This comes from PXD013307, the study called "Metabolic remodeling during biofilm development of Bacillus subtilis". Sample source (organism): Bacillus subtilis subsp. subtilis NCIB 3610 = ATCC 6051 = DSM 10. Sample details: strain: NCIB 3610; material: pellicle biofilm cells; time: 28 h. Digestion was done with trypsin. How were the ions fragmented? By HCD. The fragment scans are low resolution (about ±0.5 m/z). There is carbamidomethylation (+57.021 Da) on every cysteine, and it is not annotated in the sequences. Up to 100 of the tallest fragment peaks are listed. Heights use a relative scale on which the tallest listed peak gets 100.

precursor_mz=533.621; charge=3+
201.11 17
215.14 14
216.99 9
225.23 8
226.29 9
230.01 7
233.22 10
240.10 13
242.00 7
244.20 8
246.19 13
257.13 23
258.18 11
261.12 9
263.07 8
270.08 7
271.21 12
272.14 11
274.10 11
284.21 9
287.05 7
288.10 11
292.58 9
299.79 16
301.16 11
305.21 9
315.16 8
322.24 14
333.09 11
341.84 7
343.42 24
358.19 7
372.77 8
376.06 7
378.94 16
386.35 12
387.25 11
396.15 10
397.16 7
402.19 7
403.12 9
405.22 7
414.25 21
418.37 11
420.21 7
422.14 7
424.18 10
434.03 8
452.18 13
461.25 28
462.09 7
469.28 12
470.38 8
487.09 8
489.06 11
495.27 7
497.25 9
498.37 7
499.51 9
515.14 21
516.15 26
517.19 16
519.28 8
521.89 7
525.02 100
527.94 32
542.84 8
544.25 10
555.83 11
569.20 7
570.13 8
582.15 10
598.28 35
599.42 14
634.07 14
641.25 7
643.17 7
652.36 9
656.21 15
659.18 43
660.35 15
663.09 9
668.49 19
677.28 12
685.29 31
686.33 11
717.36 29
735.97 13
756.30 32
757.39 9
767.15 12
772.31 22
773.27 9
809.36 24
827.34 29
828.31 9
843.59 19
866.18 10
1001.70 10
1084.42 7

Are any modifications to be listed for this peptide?
No, none.

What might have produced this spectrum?
  KGDTLSGIAASHGASVK [firm]

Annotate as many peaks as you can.
246.19: y2
333.09: y3
402.19: b4
405.22: y9-H2O++
414.25: y9++
422.14: b9++
461.25: y5
462.09: y5 iso1
515.14: b5
542.84: y12++
598.28: y6
659.18: b7
660.35: b7 iso1
677.28: b15++
685.29: y7
686.33: y7 iso1
735.97: y16++
756.30: y8
757.39: y8 iso1
772.31: b8
773.27: b8 iso1
827.34: y9
828.31: y9 iso1
1084.42: y12

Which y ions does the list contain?
y2, y3, y5, y6, y7, y8, y9, y12 and y16.